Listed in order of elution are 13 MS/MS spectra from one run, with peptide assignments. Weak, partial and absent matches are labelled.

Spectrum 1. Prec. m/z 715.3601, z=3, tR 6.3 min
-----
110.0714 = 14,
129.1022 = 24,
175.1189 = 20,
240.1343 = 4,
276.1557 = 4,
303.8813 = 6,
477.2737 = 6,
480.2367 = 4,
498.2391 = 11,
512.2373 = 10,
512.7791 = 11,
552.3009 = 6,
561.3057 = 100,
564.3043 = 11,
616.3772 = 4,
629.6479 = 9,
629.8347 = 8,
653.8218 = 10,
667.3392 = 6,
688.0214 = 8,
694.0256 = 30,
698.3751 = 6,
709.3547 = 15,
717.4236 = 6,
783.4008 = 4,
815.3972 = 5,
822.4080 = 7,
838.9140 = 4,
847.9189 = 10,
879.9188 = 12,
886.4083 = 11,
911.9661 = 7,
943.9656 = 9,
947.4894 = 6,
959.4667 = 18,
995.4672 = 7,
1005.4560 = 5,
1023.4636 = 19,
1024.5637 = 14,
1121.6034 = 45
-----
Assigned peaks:
m/z 175.1189: y1
m/z 616.3772: y5
m/z 717.4236: y6
m/z 512.7791: y9 2+
m/z 1121.6034: y10
m/z 561.3057: y10 2+
m/z 629.8347: y11 2+
m/z 815.3972: y14 2+
m/z 879.9188: y15 2+
m/z 943.9656: y16 2+
m/z 629.6479: y16 3+
m/z 667.3392: y17 3+
m/z 886.4083: b8
m/z 1023.4636: b9
m/z 512.2373: b9 2+
m/z 552.3009: y10-H2O 2+
m/z 783.4008: y14-CH4SO 2+
m/z 847.9189: y15-CH4SO 2+
m/z 911.9661: y16-CH4SO 2+
m/z 240.1343: b3-H2O
m/z 822.4080: b8-CH4SO
m/z 959.4667: b9-CH4SO
m/z 1005.4560: b9-H2O
m/z 995.4672: a9
m/z 694.0256: parent-CH4SO 3+
m/z 709.3547: parent-H2O 3+
m/z 110.0714: imm. H
Match: GSIKEM(ox)SHHPP(ox)GHTVVKDR
Confidence: favoured
Alternative assignments: none close

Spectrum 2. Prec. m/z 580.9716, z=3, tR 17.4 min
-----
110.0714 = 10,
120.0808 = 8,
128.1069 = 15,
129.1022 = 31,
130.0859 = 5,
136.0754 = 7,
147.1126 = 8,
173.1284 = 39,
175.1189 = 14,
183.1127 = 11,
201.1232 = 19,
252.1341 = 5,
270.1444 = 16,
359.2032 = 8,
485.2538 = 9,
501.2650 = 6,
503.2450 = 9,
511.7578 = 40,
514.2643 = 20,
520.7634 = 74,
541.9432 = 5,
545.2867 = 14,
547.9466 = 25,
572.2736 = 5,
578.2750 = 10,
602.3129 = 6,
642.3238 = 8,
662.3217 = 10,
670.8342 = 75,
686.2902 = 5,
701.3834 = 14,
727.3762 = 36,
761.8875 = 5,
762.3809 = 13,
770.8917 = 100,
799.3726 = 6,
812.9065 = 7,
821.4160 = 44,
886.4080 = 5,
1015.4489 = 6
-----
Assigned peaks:
m/z 175.1189: y1
m/z 545.2867: y4
m/z 578.2750: y8 2+
m/z 642.3238: y9 2+
m/z 670.8342: y10 2+
m/z 727.3762: y11 2+
m/z 485.2538: y11 3+
m/z 770.8917: y12 2+
m/z 514.2643: y12 3+
m/z 821.4160: y13 2+
m/z 547.9466: y13 3+
m/z 201.1232: b2
m/z 701.3834: b7
m/z 520.7634: b9 2+
m/z 662.3217: y10-NH3 2+
m/z 761.8875: y12-H2O 2+
m/z 762.3809: y12-NH3 2+
m/z 812.9065: y13-NH3 2+
m/z 183.1127: b2-H2O
m/z 270.1444: b3-H2O
m/z 511.7578: b9-H2O 2+
m/z 173.1284: a2
m/z 110.0714: imm. H
Match: VTSLGKDW(ox)HRPC(cam)LR
Confidence: favoured
Alternative assignments: none close

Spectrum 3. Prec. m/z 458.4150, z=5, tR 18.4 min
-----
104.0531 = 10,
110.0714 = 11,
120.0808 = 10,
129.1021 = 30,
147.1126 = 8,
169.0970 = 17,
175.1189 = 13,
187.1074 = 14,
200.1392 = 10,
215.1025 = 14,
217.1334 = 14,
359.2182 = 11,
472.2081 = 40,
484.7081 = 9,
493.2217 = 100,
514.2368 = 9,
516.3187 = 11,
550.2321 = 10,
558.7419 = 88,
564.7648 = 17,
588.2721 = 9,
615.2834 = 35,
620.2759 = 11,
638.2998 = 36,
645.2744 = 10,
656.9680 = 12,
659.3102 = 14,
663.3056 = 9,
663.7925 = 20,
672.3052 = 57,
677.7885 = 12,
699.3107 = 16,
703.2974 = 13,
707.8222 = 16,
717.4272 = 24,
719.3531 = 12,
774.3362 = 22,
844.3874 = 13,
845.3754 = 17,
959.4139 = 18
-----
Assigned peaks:
m/z 175.1189: y1
m/z 472.2081: y3
m/z 493.2217: y8 2+
m/z 558.7419: y9 2+
m/z 615.2834: y10 2+
m/z 672.3052: y11 2+
m/z 707.8222: y12 2+
m/z 215.1025: b2
m/z 484.7081: y8-NH3 2+
m/z 550.2321: y9-NH3 2+
m/z 663.3056: y11-H2O 2+
m/z 663.7925: y11-NH3 2+
m/z 699.3107: y12-NH3 2+
m/z 187.1074: a2
m/z 104.0531: imm. M
m/z 110.0714: imm. H
Match: VDSTRDQAANLMANRGDHC(cam)R isolated at M+1
Confidence: probable
Alternative assignments: none close

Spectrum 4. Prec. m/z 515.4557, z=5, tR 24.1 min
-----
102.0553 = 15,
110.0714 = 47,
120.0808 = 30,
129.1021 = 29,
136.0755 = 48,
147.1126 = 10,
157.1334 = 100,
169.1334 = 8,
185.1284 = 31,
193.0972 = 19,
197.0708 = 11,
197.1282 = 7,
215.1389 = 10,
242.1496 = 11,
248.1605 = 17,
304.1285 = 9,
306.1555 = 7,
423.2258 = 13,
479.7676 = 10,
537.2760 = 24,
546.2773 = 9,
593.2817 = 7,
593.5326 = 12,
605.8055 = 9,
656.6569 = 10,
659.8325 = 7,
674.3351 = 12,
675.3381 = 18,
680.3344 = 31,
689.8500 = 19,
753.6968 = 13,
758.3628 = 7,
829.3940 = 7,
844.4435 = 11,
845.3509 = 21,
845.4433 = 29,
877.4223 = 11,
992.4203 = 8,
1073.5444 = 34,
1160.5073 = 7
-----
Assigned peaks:
m/z 147.1126: y1
m/z 248.1605: y2
m/z 877.4223: y7
m/z 1073.5444: y9
m/z 537.2760: y9 2+
m/z 605.8055: y10 2+
m/z 689.8500: y12 2+
m/z 656.6569: y17 3+
m/z 680.3344: y18 3+
m/z 753.6968: y20 3+
m/z 185.1284: b2
m/z 129.1021: y1-H2O
m/z 157.1334: a2
m/z 169.1334: internal PV-CO
m/z 197.1282: internal PV
m/z 306.1555: internal PAH
m/z 102.0553: imm. E
m/z 110.0714: imm. H
m/z 120.0808: imm. F
m/z 136.0755: imm. Y
Match: ALEGYADRGNFPAHPVNEEKETK isolated at M+1
Confidence: probable
Alternative assignments: none close

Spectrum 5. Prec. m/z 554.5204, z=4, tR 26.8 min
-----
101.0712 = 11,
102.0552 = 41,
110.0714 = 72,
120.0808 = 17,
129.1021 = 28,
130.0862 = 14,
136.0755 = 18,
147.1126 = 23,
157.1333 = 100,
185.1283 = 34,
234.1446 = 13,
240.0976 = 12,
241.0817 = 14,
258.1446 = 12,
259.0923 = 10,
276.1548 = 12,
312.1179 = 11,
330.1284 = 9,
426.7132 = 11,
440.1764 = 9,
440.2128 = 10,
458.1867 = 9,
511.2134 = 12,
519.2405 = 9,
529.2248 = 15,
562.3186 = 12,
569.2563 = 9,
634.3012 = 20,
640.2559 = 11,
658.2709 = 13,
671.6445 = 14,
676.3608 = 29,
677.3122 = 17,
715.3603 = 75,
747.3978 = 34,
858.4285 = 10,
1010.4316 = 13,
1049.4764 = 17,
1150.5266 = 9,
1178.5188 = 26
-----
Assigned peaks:
m/z 147.1126: y1
m/z 276.1548: y2
m/z 519.2405: y4
m/z 715.3603: y6
m/z 426.7132: y7 2+
m/z 634.3012: y17 3+
m/z 677.3122: y18 3+
m/z 185.1283: b2
m/z 129.1021: y1-H2O
m/z 130.0862: y1-NH3
m/z 258.1446: y2-H2O
m/z 157.1333: a2
m/z 241.0817: internal EE-H2O
m/z 259.0923: internal EE
m/z 440.2128: internal PVNE
m/z 569.2563: internal PVNEE
m/z 102.0552: imm. E
m/z 110.0714: imm. H
m/z 120.0808: imm. F
m/z 136.0755: imm. Y
Match: ALEGYADRGNFPAHPVNEEK isolated at M+1
Confidence: probable
Alternative assignments: none close

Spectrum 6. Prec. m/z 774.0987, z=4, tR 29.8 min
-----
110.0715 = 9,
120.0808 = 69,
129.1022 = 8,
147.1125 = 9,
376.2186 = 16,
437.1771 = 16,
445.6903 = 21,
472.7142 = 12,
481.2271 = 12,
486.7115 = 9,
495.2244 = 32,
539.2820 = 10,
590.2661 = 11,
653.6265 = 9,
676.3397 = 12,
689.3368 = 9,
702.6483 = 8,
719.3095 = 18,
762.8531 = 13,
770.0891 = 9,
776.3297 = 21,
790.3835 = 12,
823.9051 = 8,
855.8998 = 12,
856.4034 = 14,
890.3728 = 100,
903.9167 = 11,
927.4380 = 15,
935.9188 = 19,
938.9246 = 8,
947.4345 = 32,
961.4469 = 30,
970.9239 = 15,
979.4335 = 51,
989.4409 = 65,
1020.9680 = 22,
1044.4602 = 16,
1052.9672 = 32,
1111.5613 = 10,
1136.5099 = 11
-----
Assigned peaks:
m/z 147.1125: y1
m/z 376.2186: y3
m/z 539.2820: y4
m/z 676.3397: y5
m/z 790.3835: y6
m/z 927.4380: y7
m/z 1111.5613: y9
m/z 689.3368: y11 2+
m/z 762.8531: y12 2+
m/z 855.8998: y14 2+
m/z 935.9188: y15 2+
m/z 979.4335: y16 2+
m/z 1052.9672: y17 2+
m/z 590.2661: b4
m/z 719.3095: b5
m/z 776.3297: b6
m/z 890.3728: b7
m/z 445.6903: b7 2+
m/z 989.4409: b8
m/z 495.2244: b8 2+
m/z 1136.5099: b9
m/z 129.1022: y1-H2O
m/z 823.9051: y14-CH4SO 2+
m/z 903.9167: y15-CH4SO 2+
m/z 947.4345: y16-CH4SO 2+
m/z 970.9239: y16-NH3 2+
m/z 1020.9680: y17-CH4SO 2+
m/z 1044.4602: y17-NH3 2+
m/z 437.1771: b7-NH3 2+
m/z 486.7115: b8-NH3 2+
m/z 961.4469: a8
m/z 110.0715: imm. H
m/z 120.0808: imm. F
m/z 856.4034: y14 2+ iso1
Match: SRW(diox)QEGNVFSC(cam)SVM(ox)HEALHNHYTQK
Confidence: probable
Alternative assignments: none close

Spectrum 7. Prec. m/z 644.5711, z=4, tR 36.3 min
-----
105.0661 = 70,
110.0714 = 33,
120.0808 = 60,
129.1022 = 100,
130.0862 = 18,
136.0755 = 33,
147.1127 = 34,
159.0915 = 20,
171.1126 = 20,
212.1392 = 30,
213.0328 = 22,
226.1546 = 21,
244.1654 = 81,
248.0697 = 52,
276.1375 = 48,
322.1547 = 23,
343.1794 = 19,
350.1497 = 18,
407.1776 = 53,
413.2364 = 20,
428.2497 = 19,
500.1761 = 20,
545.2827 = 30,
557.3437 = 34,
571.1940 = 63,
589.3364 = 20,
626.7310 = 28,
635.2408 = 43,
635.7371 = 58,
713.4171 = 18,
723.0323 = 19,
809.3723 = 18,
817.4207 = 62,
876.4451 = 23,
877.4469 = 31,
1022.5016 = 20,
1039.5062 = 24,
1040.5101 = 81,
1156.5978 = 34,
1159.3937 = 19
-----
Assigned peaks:
m/z 147.1127: y1
m/z 244.1654: y2
m/z 589.3364: y5
m/z 413.2364: y7 2+
m/z 817.4207: y16 2+
m/z 545.2827: y16 3+
m/z 723.0323: y21 3+
m/z 276.1375: b2
m/z 407.1776: b3
m/z 129.1022: y1-H2O
m/z 130.0862: y1-NH3
m/z 226.1546: y2-H2O
m/z 212.1392: b2-CH4SO
m/z 343.1794: b3-CH4SO
m/z 110.0714: imm. H
m/z 120.0808: imm. F
Match: M(ox)KMPTFSTPGAKGEGPDVHMTLPK isolated at M+2
Confidence: probable
Alternative assignments: MKM(ox)PTFSTPGAKGEGPDVHMTLPK isolated at M+2 (outside chance)
Same sequence; the site is what is uncertain.

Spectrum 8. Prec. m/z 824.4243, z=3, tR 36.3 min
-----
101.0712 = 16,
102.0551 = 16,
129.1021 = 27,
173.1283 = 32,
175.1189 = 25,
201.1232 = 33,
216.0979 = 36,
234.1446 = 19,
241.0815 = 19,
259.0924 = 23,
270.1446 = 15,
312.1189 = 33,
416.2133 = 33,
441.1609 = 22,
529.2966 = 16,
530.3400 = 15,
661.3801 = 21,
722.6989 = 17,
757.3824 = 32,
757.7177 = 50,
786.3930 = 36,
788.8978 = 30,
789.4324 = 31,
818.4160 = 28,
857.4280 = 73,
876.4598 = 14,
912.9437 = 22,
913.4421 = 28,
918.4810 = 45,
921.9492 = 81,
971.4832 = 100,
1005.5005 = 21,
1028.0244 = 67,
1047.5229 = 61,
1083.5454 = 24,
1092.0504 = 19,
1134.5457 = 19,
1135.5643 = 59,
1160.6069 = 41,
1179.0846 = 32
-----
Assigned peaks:
m/z 175.1189: y1
m/z 530.3400: y4
m/z 661.3801: y5
m/z 789.4324: y6
m/z 918.4810: y7
m/z 1047.5229: y8
m/z 1160.6069: y9
m/z 788.8978: y12 2+
m/z 857.4280: y13 2+
m/z 921.9492: y14 2+
m/z 971.4832: y15 2+
m/z 1028.0244: y16 2+
m/z 1135.5643: y18 2+
m/z 757.3824: y18 3+
m/z 1179.0846: y19 2+
m/z 786.3930: y19 3+
m/z 201.1232: b2
m/z 416.2133: b4
m/z 529.2966: b5
m/z 912.9437: y14-H2O 2+
m/z 913.4421: y14-NH3 2+
m/z 1083.5454: y17-NH3 2+
m/z 270.1446: b3-H2O
m/z 876.4598: b8-H2O
m/z 173.1283: a2
m/z 818.4160: parent-NH3 3+
m/z 216.0979: internal SQ
m/z 241.0815: internal EE-H2O
m/z 259.0924: internal EE
m/z 101.0712: imm. Q
m/z 102.0551: imm. E
m/z 757.7177: y18 3+ iso1
Match: LSSQLVEHC(cam)QKLEEQMNKLR isolated at M+1
Confidence: secure
Alternative assignments: none close

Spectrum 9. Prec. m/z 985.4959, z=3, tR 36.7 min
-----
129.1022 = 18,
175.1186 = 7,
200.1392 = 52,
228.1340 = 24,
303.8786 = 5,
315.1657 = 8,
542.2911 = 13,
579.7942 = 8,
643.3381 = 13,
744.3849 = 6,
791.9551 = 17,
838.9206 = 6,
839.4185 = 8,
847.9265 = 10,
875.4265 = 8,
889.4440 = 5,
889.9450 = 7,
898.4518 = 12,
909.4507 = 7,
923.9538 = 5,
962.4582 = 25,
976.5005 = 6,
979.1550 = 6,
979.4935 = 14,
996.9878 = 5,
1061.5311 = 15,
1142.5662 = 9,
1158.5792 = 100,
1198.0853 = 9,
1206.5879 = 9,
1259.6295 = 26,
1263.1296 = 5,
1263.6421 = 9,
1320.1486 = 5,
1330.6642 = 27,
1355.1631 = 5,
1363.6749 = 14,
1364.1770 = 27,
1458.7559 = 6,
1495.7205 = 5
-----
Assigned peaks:
m/z 175.1186: y1
m/z 643.3381: y5
m/z 744.3849: y6
m/z 875.4265: y7
m/z 962.4582: y8
m/z 1061.5311: y9
m/z 1158.5792: y10
m/z 579.7942: y10 2+
m/z 1259.6295: y11
m/z 1330.6642: y12
m/z 1458.7559: y13
m/z 996.9878: y17 2+
m/z 1142.5662: y19 2+
m/z 1206.5879: y20 2+
m/z 1263.1296: y21 2+
m/z 1320.1486: y22 2+
m/z 1363.6749: y23 2+
m/z 909.4507: y23 3+
m/z 228.1340: b2
m/z 315.1657: b3
m/z 542.2911: b5
m/z 1495.7205: b12
m/z 847.9265: b14 2+
m/z 898.4518: b15 2+
m/z 923.9538: y16-NH3 2+
m/z 1198.0853: y20-NH3 2+
m/z 1355.1631: y23-NH3 2+
m/z 838.9206: b14-H2O 2+
m/z 839.4185: b14-NH3 2+
m/z 889.4440: b15-H2O 2+
m/z 889.9450: b15-NH3 2+
m/z 200.1392: a2
m/z 979.1550: parent-H2O 3+
m/z 979.4935: parent-NH3 3+
m/z 1263.6421: y21 2+ iso1
m/z 1364.1770: y23 2+ iso1
Match: NISNLQYKEQNYKATPVSMTPEIER isolated at M+1
Confidence: secure
Alternative assignments: none close

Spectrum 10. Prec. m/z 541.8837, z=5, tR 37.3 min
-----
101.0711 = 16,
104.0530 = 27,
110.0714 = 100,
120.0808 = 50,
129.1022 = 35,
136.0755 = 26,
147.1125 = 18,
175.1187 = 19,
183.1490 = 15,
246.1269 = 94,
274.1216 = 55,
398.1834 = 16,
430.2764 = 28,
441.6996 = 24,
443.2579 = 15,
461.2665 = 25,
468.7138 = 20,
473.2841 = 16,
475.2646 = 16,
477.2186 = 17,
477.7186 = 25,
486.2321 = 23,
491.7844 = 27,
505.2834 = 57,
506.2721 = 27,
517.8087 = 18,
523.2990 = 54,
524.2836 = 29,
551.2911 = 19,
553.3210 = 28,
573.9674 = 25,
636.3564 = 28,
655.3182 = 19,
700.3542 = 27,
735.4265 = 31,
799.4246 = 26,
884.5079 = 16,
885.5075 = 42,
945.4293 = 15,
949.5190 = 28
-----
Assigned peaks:
m/z 175.1187: y1
m/z 553.3210: y4
m/z 700.3542: y5
m/z 799.4246: y6
m/z 505.2834: y8 2+
m/z 274.1216: b2
m/z 506.2721: b8 2+
m/z 636.3564: y5-CH4SO
m/z 735.4265: y6-CH4SO
m/z 473.2841: y8-CH4SO 2+
m/z 246.1269: a2
m/z 101.0711: imm. Q
m/z 104.0530: imm. M
m/z 110.0714: imm. H
Match: C(cam)IIPNERKAPGVMDNPLVM(ox)HQLR isolated at M+1
Confidence: probable
Alternative assignments: none close

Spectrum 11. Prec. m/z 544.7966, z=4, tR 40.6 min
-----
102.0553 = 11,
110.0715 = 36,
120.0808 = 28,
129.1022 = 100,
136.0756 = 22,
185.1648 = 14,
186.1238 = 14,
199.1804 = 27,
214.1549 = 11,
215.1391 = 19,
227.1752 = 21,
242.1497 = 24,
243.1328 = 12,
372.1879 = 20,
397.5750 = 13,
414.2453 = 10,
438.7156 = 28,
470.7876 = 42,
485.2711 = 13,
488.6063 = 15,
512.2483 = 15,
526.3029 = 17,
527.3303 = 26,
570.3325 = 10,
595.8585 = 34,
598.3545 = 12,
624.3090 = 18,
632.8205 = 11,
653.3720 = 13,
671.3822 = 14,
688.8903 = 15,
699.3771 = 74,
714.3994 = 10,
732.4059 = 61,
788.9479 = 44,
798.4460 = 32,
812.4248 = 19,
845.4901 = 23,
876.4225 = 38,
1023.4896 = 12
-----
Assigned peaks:
m/z 876.4225: y8
m/z 438.7156: y8 2+
m/z 1023.4896: y9
m/z 512.2483: y9 2+
m/z 632.8205: y11 2+
m/z 570.3325: b6
m/z 699.3771: b7
m/z 798.4460: b8
m/z 129.1022: y1-H2O
m/z 186.1238: y2-H2O
m/z 812.4248: y8-CH4SO
m/z 624.3090: y11-NH3 2+
m/z 671.3822: a7
m/z 242.1497: internal ALG
m/z 102.0553: imm. E
m/z 120.0808: imm. F
Match: ARALGTEVIQLFPEKGNM(ox)GK isolated at M+1
Confidence: probable
Alternative assignments: none close

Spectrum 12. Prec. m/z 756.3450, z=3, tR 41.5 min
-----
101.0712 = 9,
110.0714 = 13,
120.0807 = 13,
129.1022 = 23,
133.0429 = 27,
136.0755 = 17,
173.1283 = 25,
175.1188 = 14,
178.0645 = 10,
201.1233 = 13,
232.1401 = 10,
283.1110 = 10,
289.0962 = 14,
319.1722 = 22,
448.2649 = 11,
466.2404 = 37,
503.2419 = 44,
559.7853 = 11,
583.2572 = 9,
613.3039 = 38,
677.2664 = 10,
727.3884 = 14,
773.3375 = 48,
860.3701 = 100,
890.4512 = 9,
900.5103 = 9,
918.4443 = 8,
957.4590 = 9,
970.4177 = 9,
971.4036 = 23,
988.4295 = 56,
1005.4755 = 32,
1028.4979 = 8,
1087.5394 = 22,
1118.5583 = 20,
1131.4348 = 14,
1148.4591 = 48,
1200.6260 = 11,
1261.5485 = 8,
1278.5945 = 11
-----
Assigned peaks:
m/z 175.1188: y1
m/z 232.1401: y2
m/z 319.1722: y3
m/z 466.2404: y4
m/z 613.3039: y5
m/z 773.3375: y6
m/z 860.3701: y7
m/z 988.4295: y8
m/z 1148.4591: y9
m/z 1261.5485: y10
m/z 201.1233: b2
m/z 727.3884: b6
m/z 890.4512: b7
m/z 1005.4755: b8
m/z 503.2419: b8 2+
m/z 1118.5583: b9
m/z 559.7853: b9 2+
m/z 1278.5945: b10
m/z 970.4177: y8-H2O
m/z 971.4036: y8-NH3
m/z 1131.4348: y9-NH3
m/z 448.2649: b4-H2O
m/z 173.1283: a2
m/z 289.0962: internal C(cam)Q
m/z 101.0712: imm. Q
m/z 110.0714: imm. H
m/z 120.0807: imm. F
m/z 133.0429: imm. C(cam)
m/z 136.0755: imm. Y
Match: SLKHFNYDIC(cam)QSC(cam)FFSGR isolated at M+1
Confidence: secure
Alternative assignments: none close

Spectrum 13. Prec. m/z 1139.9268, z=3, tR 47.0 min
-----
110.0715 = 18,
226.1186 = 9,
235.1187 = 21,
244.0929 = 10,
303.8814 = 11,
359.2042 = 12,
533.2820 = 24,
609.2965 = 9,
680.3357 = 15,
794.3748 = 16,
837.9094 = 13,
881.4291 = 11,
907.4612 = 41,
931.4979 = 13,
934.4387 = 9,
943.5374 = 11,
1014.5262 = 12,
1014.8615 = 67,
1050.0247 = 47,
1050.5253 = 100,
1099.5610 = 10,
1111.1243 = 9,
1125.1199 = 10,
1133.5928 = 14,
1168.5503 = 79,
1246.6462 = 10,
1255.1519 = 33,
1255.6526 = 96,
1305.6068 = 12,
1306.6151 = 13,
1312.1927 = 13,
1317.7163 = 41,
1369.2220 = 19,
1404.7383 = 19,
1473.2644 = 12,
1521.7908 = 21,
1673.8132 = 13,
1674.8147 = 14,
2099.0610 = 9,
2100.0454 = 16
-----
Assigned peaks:
m/z 359.2042: y3
m/z 934.4387: y9
m/z 1168.5503: y11
m/z 1305.6068: y12
m/z 1673.8132: y16
m/z 2099.0610: y20
m/z 1050.0247: y20 2+
m/z 1099.5610: y21 2+
m/z 1255.1519: y24 2+
m/z 609.2965: b6
m/z 680.3357: b7
m/z 794.3748: b8
m/z 907.4612: b9
m/z 1317.7163: b13
m/z 1246.6462: y24-NH3 2+
m/z 244.0929: b3-H2O
m/z 226.1186: internal PQ
m/z 235.1187: internal PH
m/z 533.2820: internal PHANL
m/z 110.0715: imm. H
m/z 1050.5253: y20 2+ iso1
m/z 1255.6526: y24 2+ iso1
m/z 1306.6151: y12 iso1
m/z 1674.8147: y16 iso1
Match: SSSLPHANLPTLVPQLSPSALHPHC(cam)GSGTLPSR isolated at M+2
Confidence: probable
Alternative assignments: none close

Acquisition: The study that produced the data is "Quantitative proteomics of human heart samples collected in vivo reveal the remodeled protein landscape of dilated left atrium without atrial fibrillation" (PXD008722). The sample was obtained from Homo sapiens. Experimental condition: material: right atrium biopsy; clinical group: mitral valve regurgitation; fraction: 5. Enzyme used for proteolysis: trypsin. Instrument and fragmentation method: Q Exactive, HCD.